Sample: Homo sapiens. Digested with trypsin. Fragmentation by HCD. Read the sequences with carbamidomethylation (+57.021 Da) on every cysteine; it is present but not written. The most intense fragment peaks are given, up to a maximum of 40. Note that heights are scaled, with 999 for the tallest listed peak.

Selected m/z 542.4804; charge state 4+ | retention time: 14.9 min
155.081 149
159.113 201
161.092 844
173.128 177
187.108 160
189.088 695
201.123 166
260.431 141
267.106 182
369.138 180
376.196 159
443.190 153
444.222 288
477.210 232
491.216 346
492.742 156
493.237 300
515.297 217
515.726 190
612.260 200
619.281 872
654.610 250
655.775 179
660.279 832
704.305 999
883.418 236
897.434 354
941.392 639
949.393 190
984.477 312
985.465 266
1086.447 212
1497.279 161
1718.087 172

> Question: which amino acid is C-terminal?
R (arginine).

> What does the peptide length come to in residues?
21 residues.

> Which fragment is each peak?
376.196  y3+
491.216  y4+
619.281  y6+
949.393  y9+
1086.447  y10+
612.260  y11++
655.775  y12++
704.305  y13++
941.392  y18++
660.279  y19+++
189.088  b2+
161.092  a2+
155.081  int. PG
443.190  int. PGSNS

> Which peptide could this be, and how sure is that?
STPGSNSEPSHHNSEGADNSR (confident)

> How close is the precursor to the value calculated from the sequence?
We calculate m/z 542.4812, so the error is -1.5 ppm.

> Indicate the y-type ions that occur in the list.
y3, y4, y6, y9, y10, y11, y12, y13, y18 and y19.

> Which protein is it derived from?
AF4/FMR2 family member 4 (AFF4, Q9UHB7), residues 405 to 425.